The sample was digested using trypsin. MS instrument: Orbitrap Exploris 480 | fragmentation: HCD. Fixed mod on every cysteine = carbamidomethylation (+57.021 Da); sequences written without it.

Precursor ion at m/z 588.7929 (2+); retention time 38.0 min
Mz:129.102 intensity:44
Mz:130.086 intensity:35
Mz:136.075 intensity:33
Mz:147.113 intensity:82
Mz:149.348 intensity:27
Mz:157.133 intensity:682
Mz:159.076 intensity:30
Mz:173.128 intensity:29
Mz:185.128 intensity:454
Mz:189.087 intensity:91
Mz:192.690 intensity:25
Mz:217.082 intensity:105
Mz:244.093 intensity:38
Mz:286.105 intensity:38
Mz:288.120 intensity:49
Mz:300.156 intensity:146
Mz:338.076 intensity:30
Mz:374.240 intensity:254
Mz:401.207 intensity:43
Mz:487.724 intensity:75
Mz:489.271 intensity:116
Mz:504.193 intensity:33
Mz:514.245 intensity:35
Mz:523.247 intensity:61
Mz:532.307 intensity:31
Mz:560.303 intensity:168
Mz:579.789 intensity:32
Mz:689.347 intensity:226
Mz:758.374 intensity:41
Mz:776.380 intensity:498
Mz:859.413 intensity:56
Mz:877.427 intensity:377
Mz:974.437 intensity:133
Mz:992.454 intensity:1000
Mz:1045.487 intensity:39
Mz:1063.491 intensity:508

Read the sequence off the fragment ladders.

Precursor record: m/z 588.7929 | charge 2+ | neutral mass 1175.571 Da.

In the y series, reading runs from the C-terminus and begins at water plus a proton (19.018):
y1 147.113: +128.095 = K
y(n) 374.240: +227.127 = a gap (could be A + R, or L/I + N, or Q + V, in either order)
y(n) 489.271: +115.031 = D
y(n) 560.303: +71.032 = A
y(n) 689.347: +129.044 = E
y(n) 776.380: +87.033 = S
y(n) 877.427: +101.047 = T
y(n) 992.454: +115.027 = D
y(n) 1063.491: +71.037 = A
MH+ - last y ion: 113.09 = L/I

b series, read from the N-terminus, beginning at a proton (1.007):
b2 185.128: +184.121 = a gap (could be A + L/I, in either order)
b3 300.156: +115.028 = D
b4 401.207: +101.051 = T

These singly charged ions give only part of the sequence: LADTSEAD<227.127>K. Any L could be I.

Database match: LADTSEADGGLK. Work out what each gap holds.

Gap 227.127 -> GGL (227.127)
Its calculated mass is 1175.567 Da, and the precursor gives 1175.571.

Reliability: 99%
Explained peaks: 129.10 [y1-H2O] | 130.09 [y1-NH3] | 147.11 [y1] | 157.13 [a2] | 185.13 [b2] | 189.09 [int TS] | 217.08 [int DT] | 244.09 [int ADG] | 288.12 [int ADT] | 300.16 [b3] | 374.24 [y4] | 401.21 [b4] | 487.72 [y10-H2O^2+] | 489.27 [y5] | 523.25 [y11-H2O^2+] | 560.30 [y6] | 579.79 [precursor-H2O^2+] | 689.35 [y7] | 758.37 [y8-H2O] | 776.38 [y8] | 859.41 [y9-H2O] | 877.43 [y9] | 974.44 [y10-H2O] | 992.45 [y10] | 1045.49 [y11-H2O] | 1063.49 [y11]